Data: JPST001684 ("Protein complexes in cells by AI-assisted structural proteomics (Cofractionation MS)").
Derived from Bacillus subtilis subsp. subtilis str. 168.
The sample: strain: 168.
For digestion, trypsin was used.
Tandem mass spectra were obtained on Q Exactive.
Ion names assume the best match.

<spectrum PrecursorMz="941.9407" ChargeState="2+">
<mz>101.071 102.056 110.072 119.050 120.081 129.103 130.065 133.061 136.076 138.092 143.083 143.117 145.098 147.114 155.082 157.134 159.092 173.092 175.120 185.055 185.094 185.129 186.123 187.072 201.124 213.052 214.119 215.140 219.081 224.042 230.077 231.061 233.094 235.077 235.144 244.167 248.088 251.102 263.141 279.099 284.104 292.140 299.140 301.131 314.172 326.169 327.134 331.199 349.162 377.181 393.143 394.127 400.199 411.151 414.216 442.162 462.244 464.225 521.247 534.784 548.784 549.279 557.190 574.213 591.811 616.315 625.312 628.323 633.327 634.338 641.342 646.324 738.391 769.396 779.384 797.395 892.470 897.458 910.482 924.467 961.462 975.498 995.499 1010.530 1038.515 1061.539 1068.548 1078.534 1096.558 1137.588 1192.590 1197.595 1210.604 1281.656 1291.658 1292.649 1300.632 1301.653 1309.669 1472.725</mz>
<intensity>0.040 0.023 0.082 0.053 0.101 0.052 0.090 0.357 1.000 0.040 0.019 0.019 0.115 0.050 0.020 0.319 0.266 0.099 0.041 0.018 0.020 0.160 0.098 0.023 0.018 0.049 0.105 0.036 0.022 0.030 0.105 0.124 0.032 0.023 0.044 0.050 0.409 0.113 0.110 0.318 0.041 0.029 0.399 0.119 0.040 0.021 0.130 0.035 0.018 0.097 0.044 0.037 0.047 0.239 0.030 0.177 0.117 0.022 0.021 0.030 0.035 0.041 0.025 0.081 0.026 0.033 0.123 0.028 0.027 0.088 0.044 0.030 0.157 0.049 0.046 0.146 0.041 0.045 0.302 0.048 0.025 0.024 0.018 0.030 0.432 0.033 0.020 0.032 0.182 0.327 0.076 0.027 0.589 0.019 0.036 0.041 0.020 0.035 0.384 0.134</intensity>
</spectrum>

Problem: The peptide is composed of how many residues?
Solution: The peptide is 16 residues long.

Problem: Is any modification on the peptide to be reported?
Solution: No reportable modification.

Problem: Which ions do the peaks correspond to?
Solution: 133.061 (y1), 248.088 (y2), 411.151 (y3), 574.213 (y4), 173.092 (b2), 464.225 (b5), 521.247 (b6), 634.338 (b7), 797.395 (b8), 910.482 (b9), 1096.558 (b10), 548.784 (b10++), 1210.604 (b11), 1309.669 (b12), 1472.725 (b13), 230.077 (y2-H2O), 231.061 (y2-NH3), 393.143 (y3-H2O), 394.127 (y3-NH3), 557.190 (y4-NH3), 155.082 (b2-H2O), 616.315 (b7-H2O), 779.384 (b8-H2O), 892.470 (b9-H2O), 1192.590 (b11-H2O), 1291.658 (b12-H2O), 1292.649 (b12-NH3), 145.098 (a2), 769.396 (a8), 186.123 (int(NV-CO)), 214.119 (int(NV)), 235.144 (int(VY-CO)), 251.102 (int(YD-CO)), 263.141 (int(VY)), 279.099 (int(YD)), 292.140 (int(PGH)), 299.140 (int(YY-CO)), 301.131 (int(WN)), 327.134 (int(YY)), 349.162 (int(PGHG)), 377.181 (int(NVY)), 400.199 (int(WNV)), 414.216 (int(LWN)), 442.162 (int(YYD)), 462.244 (int(PGHGL)), 625.312 (int(PGHGLY)), 110.072 (imm H), 136.076 (imm Y), 159.092 (imm W)

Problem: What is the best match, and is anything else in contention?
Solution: TAPGHGLYLWNVYYDN
Estimated confidence: 0.99

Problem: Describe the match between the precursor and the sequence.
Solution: Referenced to the computed m/z of 941.9416, the error is -0.9 ppm.

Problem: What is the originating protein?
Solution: tRNA pseudouridine synthase A (truA, P70973), residues 232 to 247.